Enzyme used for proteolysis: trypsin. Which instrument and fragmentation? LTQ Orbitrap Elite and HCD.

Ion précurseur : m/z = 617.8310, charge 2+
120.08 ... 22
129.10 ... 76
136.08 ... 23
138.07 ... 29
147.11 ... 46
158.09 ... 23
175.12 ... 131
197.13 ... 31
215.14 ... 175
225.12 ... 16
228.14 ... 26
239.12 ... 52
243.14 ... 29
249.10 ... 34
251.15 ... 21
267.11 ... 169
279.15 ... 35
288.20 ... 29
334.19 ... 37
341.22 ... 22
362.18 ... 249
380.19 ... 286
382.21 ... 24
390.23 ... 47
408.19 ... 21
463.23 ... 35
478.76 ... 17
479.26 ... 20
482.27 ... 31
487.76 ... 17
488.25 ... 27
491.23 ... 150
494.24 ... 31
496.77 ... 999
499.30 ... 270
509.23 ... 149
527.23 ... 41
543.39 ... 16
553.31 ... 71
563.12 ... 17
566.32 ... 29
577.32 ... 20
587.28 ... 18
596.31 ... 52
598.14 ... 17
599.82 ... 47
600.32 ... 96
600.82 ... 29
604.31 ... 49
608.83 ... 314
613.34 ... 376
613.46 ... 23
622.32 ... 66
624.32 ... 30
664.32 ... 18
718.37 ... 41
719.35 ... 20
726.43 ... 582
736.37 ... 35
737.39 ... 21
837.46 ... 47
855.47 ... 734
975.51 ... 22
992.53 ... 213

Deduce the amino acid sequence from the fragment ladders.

Neutral mass 1233.647 Da (precursor m/z 617.8310, 2+).

The y-ion series, read from the C-terminus, with a start of 19.018 (water plus a proton):
y1 175.12: +156.10 = R
y2 288.20: +113.08 = L/I
y4 499.30: +211.10 = possibly N + P
y5 613.34: +114.04 = N
y6 726.43: +113.09 = L/I
y7 855.47: +129.04 = E
y8 992.53: +137.06 = H
The last y ion falls 242.12 short of MH+, which corresponds to possibly E + L/I, or K + N

For the b series, read from the N-terminus and start from a proton (1.007):
b2 243.14: +242.13 = possibly E + L/I, or K + N
b3 380.19: +137.05 = H
b4 509.23: +129.04 = E
b5 622.32: +113.09 = L/I
b6 736.37: +114.05 = N

Partial sequence: <gap 242.13>HELN<gap 211.10>LR. L is written for L/I.

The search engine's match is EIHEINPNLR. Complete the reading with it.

- EI: calculated 242.127, observed 242.13
- PN: calculated 211.096, observed 211.10
Whole peptide: calculated 1233.647 Da, measured 1233.647.

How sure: 0.99
Marked peaks: [(158.09, "y1-NH3"), (175.12, "y1"), (215.14, "a2"), (225.12, "b2-H2O"), (228.14, "int IN"), (239.12, "int HE-CO"), (243.14, "b2"), (249.10, "int HE-H2O"), (251.15, "int IH"), (267.11, "int HE"), (288.20, "y2"), (362.18, "b3-H2O"), (380.19, "b3"), (482.27, "y4-NH3"), (487.76, "y8-H2O++"), (488.25, "y8-NH3++"), (491.23, "b4-H2O"), (494.24, "int HEIN"), (496.77, "y8++"), (499.30, "y4"), (509.23, "b4"), (553.31, "y9++"), (604.31, "b5-H2O"), (608.83, "precursor-H2O++"), (613.34, "y5"), (622.32, "b5"), (726.43, "y6"), (736.37, "b6"), (837.46, "y7-H2O"), (855.47, "y7"), (975.51, "y8-NH3"), (992.53, "y8")]